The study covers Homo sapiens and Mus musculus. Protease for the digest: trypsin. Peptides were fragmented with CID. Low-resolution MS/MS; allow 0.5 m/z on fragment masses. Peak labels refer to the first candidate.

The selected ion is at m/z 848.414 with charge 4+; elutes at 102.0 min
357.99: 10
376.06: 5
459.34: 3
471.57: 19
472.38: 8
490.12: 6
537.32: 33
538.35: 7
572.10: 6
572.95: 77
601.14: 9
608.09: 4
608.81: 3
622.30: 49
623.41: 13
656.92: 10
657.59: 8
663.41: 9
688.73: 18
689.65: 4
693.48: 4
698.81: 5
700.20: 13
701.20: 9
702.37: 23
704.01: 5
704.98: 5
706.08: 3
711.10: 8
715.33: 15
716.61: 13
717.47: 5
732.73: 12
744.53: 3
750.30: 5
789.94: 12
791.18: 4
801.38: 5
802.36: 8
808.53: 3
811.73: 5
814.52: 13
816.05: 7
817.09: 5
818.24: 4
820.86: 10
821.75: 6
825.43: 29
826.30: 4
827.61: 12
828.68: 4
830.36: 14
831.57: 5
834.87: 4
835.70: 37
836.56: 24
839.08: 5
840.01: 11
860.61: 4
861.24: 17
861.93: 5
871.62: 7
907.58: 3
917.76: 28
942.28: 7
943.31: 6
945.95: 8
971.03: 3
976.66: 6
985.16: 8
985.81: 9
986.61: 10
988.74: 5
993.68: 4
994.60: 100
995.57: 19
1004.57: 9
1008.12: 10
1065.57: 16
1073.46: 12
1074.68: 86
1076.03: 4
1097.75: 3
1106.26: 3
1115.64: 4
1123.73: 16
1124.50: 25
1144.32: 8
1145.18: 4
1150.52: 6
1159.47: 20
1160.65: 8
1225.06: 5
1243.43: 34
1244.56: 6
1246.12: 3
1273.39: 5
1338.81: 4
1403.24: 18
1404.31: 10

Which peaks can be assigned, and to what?
376.06 [y1], 490.12 [y2], 715.33 [y4], 802.36 [y5], 1004.57 [y7], 688.73 [y11++], 789.94 [y13++], 825.43 [y14++], 861.24 [y15++], 917.76 [y16++], 945.95 [y17++], 994.60 [y18++], 1074.68 [y19++], 1124.50 [y20++], 1159.47 [y21++], 1225.06 [y22++], 601.14 [b4], 700.20 [b5], 942.28 [b7], 1073.46 [b8], 537.32 [b8++], 1144.32 [b9], 572.95 [b9++], 1243.43 [b10], 622.30 [b10++], 835.70 [b14++], 1008.12 [b18++], 1065.57 [y19-H2O++], 1145.18 [b9 M+1], 1244.56 [b10 M+1]

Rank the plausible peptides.
(tmt)-NADAVNQMAVC(cam)PGIAADSPSSTSDSPQNK(tmt) [confident]

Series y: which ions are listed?
y1, y2, y4, y5, y7, y11, y13, y14, y15, y16, y17, y18, y19, y20, y21 and y22.